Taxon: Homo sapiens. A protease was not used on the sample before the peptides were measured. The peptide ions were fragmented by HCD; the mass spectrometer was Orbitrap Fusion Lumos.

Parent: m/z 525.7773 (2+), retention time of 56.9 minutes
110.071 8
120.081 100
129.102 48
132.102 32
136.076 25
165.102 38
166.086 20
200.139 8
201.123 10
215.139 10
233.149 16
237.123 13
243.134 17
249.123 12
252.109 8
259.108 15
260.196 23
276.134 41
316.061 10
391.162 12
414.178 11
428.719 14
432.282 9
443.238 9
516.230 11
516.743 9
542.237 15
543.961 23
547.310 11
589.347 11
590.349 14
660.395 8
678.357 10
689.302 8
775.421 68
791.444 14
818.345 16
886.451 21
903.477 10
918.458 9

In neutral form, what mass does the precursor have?
With 1.00728 as the proton mass, (m/z − 1.00728) × 2 = 1049.540 Da.

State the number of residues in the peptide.
Length: 9 residues.

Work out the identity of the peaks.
[(132.102, "y1 +L"), (260.196, "y2 +K"), (432.282, "y4 +TA"), (547.310, "y5 +D"), (660.395, "y6 +L"), (775.421, "y7 +D"), (903.477, "y8 +Q"), (276.134, "b2 +FQ"), (391.162, "b3 +D"), (886.451, "y8-NH3"), (443.238, "y8-H2O++"), (259.108, "b2-NH3"), (200.139, "internal-AK"), (120.081, "immonium F")]

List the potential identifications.
FQDLDTAKL [very high]

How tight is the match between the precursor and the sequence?
Calculated m/z 525.7769 implies an error of +0.7 ppm.

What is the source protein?
RAB7A-interacting MON1-CCZ1 complex subunit 1 (RIMOC1, A6NDU8), residues 189 to 197.